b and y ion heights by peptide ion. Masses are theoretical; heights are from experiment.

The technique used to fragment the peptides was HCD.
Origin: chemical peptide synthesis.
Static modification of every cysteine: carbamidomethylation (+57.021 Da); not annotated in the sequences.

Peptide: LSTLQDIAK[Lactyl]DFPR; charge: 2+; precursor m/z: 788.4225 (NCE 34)
175.119 → 32 "y1"
201.123 → 17 "b2"
272.172 → 24 "y2"
302.171 → 18 "b3"
415.255 → 8 "b4"
419.240 → 54 "y3"
534.267 → 22 "y4"
543.314 → 3 "b5"
581.299 → 3 "y9(2+)"
734.383 → 26 "y5"
805.420 → 81 "y6"
918.504 → 47 "y7"
1033.531 → 100 "y8"
1161.590 → 81 "y9"
1274.674 → 22 "y10"
1375.722 → 8 "y11"
1462.754 → 4 "y12"

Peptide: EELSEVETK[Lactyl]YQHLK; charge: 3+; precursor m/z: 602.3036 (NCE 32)
147.113 → 100 "y1"
259.092 → 36 "b2"
260.197 → 44 "y2"
263.161 → 42 "y4(2+)"
344.692 → 9 "y5(2+)"
397.256 → 44 "y3"
459.209 → 10 "b4"
495.274 → 30 "y7(2+)"
525.314 → 19 "y4"
559.796 → 13 "y8(2+)"
673.851 → 19 "y10(2+)"
687.320 → 5 "b6"
688.378 → 32 "y5"
717.367 → 51 "y11(2+)"
773.909 → 47 "y12(2+)"
888.494 → 26 "y6"
917.410 → 1 "b8"
989.541 → 44 "y7"
1118.584 → 16 "y8"
1217.652 → 2 "y9"

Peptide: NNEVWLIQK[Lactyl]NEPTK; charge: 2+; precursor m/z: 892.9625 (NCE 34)
147.113 → 9 "y1"
229.093 → 76 "b2"
248.160 → 5 "y2"
345.213 → 35 "y3"
358.136 → 100 "b3"
457.204 → 21 "b4"
474.256 → 6 "y4"
588.299 → 20 "y5"
643.283 → 12 "b5"
756.367 → 8 "b6"
788.415 → 27 "y6"
869.452 → 3 "b7"
916.473 → 29 "y7"
1029.557 → 45 "y8"
1142.642 → 33 "y9"
1197.626 → 1 "b9"
1328.721 → 57 "y10"
1427.789 → 13 "y11"
1556.832 → 2 "y12"